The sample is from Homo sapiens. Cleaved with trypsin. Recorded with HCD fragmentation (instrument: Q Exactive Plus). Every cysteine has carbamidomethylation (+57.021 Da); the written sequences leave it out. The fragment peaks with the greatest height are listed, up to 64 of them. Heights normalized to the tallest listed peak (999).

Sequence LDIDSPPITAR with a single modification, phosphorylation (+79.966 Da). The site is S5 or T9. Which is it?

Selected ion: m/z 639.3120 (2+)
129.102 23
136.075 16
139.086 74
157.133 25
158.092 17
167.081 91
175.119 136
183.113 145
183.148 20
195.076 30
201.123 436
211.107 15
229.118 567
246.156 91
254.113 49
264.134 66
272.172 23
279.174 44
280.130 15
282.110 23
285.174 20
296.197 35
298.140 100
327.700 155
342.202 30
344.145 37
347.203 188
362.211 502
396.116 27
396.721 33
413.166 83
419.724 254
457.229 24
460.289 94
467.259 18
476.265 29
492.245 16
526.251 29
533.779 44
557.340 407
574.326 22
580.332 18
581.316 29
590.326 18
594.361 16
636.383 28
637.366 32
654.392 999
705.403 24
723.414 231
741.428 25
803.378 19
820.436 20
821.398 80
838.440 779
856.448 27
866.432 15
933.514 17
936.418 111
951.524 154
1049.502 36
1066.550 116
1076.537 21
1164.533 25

Result: site S5, LDIDS(ph)PPITAR. Localization to S5 is in line with y3 at 347.203, y5 at 557.340 and y6 at 654.392; localization to T9 is not.

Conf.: very high
What each peak is: 175.119 -> y1; 246.156 -> y2; 347.203 -> y3; 460.289 -> y4; 557.340 -> y5; 279.174 -> y5(2+); 654.392 -> y6; 327.700 -> y6(2+); 821.398 -> y7; 936.418 -> y8; 1049.502 -> y9; 1164.533 -> y10; 229.118 -> b2; 342.202 -> b3; 457.229 -> b4; 158.092 -> y1-NH3; 636.383 -> y6-H2O; 637.366 -> y6-NH3; 723.414 -> y7-H3PO4; 803.378 -> y7-H2O; 362.211 -> y7-H3PO4(2+); 838.440 -> y8-H3PO4; 419.724 -> y8-H3PO4(2+); 951.524 -> y9-H3PO4; 476.265 -> y9-H3PO4(2+); 1066.550 -> y10-H3PO4; 533.779 -> y10-H3PO4(2+); 211.107 -> b2-H2O; 526.251 -> b5-H3PO4; 201.123 -> a2; 590.326 -> prec-H3PO4(2+); 344.145 -> int(DID); 396.116 -> int(IDS(ph))